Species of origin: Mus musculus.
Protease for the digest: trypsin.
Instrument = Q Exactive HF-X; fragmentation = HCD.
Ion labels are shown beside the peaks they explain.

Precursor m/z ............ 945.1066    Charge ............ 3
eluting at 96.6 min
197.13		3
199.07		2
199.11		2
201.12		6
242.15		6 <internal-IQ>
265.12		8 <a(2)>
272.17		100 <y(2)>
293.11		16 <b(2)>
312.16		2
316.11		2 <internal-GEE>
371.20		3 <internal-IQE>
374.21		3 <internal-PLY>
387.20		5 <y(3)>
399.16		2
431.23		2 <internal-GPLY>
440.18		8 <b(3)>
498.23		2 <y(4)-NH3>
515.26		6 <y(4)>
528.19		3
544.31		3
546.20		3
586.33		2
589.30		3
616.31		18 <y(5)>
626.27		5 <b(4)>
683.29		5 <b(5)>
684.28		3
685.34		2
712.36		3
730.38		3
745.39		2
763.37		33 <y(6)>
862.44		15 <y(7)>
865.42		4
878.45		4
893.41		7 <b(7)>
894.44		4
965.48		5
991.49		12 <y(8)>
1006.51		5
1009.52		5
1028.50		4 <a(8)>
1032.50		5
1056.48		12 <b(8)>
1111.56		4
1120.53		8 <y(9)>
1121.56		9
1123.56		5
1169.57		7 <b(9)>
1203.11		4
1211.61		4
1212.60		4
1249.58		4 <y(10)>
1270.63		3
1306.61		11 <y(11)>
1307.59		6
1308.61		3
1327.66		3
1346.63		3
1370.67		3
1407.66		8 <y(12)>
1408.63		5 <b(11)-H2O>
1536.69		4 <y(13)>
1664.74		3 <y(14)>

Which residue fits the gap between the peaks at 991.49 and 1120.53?
Subtraction gives 129.04, which matches the residue mass of glutamate (E) (129.04).

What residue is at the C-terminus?
Arginine (R)

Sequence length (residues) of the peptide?
23 residues.

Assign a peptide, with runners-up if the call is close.
YEFWGPLYIQETGEEEVFTQDPR (0.99)

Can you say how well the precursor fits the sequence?
The error is +2.1 ppm relative to the theoretical m/z of 945.1046.